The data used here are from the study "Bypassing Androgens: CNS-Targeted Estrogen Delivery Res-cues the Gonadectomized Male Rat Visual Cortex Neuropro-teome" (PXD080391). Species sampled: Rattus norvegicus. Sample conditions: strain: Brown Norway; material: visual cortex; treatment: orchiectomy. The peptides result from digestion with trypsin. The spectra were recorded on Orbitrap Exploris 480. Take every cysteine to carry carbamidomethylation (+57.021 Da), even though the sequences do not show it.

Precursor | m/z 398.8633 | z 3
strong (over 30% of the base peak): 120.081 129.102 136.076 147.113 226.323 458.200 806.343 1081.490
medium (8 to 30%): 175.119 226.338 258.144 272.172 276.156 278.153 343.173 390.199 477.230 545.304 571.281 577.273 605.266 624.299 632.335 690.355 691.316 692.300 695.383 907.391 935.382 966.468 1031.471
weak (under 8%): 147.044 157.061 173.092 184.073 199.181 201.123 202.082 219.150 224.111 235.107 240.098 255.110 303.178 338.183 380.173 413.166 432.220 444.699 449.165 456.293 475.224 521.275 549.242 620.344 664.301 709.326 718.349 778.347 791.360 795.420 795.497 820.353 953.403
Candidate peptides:
- IDRADFSNEK (confidence 0.99)
Elemental formula: C50H79N15O19 | Explained intensity: 50% | Backbone bonds with an ion: 7 of 9 | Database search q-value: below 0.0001 | Protein: Acylphosphatase-2 (Acyp2, P35745) | Location: 74-83 | Order taken from the database: R3-D5
Interpreted peaks: 147.113 -> y1 | 276.156 -> y2 | 390.199 -> y3 | 477.230 -> y4 | 624.299 -> y5 | 966.468 -> y8 | 1081.490 -> y9 | 571.281 -> b5 | 718.349 -> b6 | 129.102 -> y1-H2O | 258.144 -> y2-H2O | 475.224 -> y8-NH3^2 | 201.123 -> a2 | 690.355 -> a6 | 343.173 -> DRA internal | 458.200 -> DRAD internal | 120.081 -> imm. F